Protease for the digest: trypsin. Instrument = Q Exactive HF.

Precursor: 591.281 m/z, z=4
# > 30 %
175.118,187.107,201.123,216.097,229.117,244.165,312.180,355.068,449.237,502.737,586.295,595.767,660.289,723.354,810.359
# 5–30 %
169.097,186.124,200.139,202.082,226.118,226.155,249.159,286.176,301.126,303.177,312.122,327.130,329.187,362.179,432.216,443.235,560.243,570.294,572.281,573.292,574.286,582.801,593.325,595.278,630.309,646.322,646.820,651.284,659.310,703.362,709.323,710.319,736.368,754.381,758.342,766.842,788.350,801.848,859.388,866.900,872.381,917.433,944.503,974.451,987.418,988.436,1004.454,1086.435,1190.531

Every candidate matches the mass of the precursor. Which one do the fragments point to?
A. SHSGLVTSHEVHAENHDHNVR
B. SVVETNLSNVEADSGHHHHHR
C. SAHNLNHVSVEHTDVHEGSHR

It is B, SVVETNLSNVEADSGHHHHHR. The matched b and y ions number 1 for A, 20 for B and 2 for C.

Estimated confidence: very strong
Explained peaks: b2-H2O at 169.10, y1 at 175.12, b2 at 187.11, internal LS at 201.12, internal SN at 202.08, internal TN at 216.10, internal VE at 229.12, b3 at 286.18, y2 at 312.18, y5^2+ at 362.18, y3-NH3 at 432.22, y3 at 449.24, y8^2+ at 502.74, y9^2+ at 560.24, y4 at 586.30, y10^2+ at 595.77, b6 at 630.31, y11-H2O^2+ at 651.28, y11^2+ at 660.29, y5 at 723.35, y13^2+ at 766.84, y14-NH3^2+ at 801.85, y14^2+ at 810.36, y15^2+ at 866.90, y7 at 917.43, y17^2+ at 974.45, y8 at 1004.45, y10 at 1190.53